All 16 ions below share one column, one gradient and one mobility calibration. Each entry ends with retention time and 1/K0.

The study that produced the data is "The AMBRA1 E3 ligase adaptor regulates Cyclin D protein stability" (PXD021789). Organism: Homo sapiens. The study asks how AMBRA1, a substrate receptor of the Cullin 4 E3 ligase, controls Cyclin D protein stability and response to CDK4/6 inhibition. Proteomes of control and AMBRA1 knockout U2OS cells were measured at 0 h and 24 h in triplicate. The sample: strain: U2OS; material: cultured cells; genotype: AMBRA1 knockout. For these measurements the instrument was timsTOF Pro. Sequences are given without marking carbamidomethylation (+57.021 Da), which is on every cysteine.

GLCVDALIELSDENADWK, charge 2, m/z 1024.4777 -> 1/K0 1.180, RT 32.1 min
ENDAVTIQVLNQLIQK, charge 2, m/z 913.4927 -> 1/K0 1.136, RT 31.5 min
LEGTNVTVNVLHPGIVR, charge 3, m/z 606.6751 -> 1/K0 0.896, RT 21.3 min
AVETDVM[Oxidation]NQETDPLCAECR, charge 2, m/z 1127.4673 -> 1/K0 1.202, RT 16.0 min
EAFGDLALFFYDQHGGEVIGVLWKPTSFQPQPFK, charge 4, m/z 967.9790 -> 1/K0 0.989, RT 39.7 min
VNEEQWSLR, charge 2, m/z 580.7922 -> 1/K0 0.905, RT 14.5 min
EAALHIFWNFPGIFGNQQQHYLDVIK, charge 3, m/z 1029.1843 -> 1/K0 1.097, RT 36.1 min
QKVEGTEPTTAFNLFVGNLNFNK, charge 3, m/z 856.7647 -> 1/K0 0.945, RT 30.9 min
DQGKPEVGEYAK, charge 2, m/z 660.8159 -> 1/K0 0.956, RT 6.6 min
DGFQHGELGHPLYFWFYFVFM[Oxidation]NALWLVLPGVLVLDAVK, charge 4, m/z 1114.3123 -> 1/K0 1.079, RT 47.3 min
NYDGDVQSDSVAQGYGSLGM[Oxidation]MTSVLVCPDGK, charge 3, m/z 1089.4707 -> 1/K0 1.202, RT 28.5 min
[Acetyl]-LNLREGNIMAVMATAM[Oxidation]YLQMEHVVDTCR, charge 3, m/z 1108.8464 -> 1/K0 1.109, RT 43.6 min
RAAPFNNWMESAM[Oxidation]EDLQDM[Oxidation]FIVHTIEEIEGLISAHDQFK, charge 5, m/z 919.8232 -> 1/K0 1.085, RT 46.9 min
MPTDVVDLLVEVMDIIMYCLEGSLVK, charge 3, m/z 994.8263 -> 1/K0 1.167, RT 47.6 min
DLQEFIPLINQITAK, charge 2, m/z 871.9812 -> 1/K0 1.075, RT 36.6 min
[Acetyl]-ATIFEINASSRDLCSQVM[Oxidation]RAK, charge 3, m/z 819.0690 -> 1/K0 0.969, RT 31.6 min